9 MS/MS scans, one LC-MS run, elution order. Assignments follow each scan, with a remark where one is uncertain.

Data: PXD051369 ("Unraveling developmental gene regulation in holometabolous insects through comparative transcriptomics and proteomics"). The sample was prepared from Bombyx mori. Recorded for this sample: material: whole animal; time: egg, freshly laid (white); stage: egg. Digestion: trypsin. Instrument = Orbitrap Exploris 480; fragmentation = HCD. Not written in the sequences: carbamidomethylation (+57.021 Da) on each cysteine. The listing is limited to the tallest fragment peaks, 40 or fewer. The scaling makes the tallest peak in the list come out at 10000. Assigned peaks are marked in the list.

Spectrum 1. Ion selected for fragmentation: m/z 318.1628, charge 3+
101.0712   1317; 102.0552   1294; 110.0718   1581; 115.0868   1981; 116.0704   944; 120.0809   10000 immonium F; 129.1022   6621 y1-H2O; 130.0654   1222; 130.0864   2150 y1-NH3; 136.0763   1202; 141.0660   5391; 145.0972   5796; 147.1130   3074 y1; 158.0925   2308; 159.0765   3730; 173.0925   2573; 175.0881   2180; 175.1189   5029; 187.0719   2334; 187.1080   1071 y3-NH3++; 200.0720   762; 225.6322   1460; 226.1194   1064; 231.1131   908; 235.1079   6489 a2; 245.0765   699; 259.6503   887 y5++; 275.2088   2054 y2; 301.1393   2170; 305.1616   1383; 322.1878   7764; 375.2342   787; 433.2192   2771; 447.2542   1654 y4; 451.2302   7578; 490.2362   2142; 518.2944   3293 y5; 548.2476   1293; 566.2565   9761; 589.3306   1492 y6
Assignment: DFTAAGDKK
Probability: 90%
Measured neutral mass: 951.467 Da

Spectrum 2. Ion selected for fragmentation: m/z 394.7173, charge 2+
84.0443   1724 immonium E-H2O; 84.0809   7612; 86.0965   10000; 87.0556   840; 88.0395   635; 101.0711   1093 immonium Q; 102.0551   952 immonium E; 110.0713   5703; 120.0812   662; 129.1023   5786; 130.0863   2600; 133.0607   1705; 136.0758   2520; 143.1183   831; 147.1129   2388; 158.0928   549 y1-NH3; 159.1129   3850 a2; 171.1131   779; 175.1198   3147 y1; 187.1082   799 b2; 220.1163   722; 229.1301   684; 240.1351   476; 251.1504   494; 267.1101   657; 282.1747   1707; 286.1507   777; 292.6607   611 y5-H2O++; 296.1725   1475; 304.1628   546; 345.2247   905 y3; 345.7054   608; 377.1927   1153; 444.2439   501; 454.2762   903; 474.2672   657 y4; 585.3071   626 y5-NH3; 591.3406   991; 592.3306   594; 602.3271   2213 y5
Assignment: SVQEAVR
Probability: 75%
Other possibilities: none of these (confidence 25%)
Measured neutral mass: 787.420 Da

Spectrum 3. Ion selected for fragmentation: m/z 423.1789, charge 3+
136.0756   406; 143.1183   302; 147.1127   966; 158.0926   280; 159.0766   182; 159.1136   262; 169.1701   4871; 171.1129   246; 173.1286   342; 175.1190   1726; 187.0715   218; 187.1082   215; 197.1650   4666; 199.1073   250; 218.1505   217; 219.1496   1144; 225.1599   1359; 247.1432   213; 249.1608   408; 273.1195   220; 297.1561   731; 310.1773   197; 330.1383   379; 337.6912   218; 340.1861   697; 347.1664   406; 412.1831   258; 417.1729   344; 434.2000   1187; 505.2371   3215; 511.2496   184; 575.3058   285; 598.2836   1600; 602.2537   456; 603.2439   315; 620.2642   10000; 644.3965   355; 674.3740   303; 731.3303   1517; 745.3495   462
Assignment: none found
Measured neutral mass: 1266.515 Da

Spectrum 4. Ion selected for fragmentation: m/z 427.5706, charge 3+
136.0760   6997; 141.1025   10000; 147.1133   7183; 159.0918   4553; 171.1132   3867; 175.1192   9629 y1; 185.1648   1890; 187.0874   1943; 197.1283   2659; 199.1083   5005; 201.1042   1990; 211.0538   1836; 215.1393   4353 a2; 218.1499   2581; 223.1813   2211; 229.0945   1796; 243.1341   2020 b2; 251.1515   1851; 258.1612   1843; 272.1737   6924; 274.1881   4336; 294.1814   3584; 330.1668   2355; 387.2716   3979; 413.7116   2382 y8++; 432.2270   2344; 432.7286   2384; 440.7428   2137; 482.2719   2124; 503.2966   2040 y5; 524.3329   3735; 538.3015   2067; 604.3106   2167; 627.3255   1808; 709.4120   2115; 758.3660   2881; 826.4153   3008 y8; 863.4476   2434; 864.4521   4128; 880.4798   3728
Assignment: LELVGEHSAGLR
Probability: 60%
Other possibilities: none of these (confidence 40%)
Measured neutral mass: 1279.690 Da
Another precursor seems to contribute: LWVGNGQHIVR (3+), giving 274.1881 = y2, 387.2716 = y3, 524.3329 = y4, 627.3255 = b6, 709.4120 = y6, 880.4798 = y8

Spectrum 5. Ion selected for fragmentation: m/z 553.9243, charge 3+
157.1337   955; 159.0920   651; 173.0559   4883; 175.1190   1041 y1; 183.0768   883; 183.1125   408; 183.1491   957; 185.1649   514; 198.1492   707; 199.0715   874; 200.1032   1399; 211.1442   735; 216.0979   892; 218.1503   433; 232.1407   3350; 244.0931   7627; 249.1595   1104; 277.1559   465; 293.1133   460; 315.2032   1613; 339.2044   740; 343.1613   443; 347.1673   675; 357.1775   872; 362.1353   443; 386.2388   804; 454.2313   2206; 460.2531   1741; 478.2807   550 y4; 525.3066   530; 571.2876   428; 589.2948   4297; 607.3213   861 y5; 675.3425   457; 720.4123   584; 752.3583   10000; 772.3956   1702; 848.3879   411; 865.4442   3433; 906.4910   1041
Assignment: HGDITEDDAVEFGVR
Probability: 50%
Other possibilities: none of these (confidence 50%)
Measured neutral mass: 1658.751 Da

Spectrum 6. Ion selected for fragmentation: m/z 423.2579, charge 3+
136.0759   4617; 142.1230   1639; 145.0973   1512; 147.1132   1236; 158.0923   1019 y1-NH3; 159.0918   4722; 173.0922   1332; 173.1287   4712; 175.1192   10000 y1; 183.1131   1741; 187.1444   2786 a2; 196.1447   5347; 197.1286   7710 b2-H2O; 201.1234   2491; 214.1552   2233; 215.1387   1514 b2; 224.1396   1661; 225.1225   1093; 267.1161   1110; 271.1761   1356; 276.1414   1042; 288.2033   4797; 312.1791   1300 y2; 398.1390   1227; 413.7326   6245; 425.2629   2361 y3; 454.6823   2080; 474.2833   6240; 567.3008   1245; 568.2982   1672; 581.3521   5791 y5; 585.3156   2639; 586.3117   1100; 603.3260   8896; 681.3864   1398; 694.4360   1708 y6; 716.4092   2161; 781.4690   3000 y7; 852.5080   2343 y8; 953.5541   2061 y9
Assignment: LTVTASLGVIHR via the M+1 peak
Probability: 90%
Measured neutral mass: 1266.752 Da (M+1 peak)

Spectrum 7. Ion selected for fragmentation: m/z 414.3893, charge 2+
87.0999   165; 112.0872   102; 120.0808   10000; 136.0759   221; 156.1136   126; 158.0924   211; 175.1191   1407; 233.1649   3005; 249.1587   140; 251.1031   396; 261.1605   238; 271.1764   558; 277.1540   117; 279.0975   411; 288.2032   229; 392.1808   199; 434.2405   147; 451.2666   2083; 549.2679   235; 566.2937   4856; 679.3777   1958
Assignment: unknown
Measured neutral mass: 826.764 Da

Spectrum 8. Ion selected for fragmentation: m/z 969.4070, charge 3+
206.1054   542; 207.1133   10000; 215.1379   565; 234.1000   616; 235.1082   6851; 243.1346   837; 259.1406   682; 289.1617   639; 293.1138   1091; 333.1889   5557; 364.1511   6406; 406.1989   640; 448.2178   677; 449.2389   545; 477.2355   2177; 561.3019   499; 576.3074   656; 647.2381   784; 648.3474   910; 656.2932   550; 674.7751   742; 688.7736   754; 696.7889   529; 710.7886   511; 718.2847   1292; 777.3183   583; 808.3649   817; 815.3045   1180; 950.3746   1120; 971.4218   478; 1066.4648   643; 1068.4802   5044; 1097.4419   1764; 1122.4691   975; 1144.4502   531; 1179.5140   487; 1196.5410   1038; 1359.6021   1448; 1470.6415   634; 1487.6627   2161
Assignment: no confident match
Measured neutral mass: 2905.199 Da

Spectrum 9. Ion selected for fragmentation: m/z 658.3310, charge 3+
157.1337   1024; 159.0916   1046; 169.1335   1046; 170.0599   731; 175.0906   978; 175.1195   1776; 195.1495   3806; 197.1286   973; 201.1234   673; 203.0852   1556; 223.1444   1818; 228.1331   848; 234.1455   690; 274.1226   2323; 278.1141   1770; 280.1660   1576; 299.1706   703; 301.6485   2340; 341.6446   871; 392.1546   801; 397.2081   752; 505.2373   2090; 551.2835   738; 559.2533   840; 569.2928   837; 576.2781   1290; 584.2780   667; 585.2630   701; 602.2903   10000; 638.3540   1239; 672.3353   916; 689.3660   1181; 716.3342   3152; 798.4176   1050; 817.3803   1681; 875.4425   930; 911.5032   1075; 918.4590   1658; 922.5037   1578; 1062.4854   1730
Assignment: unidentified
Measured neutral mass: 1971.971 Da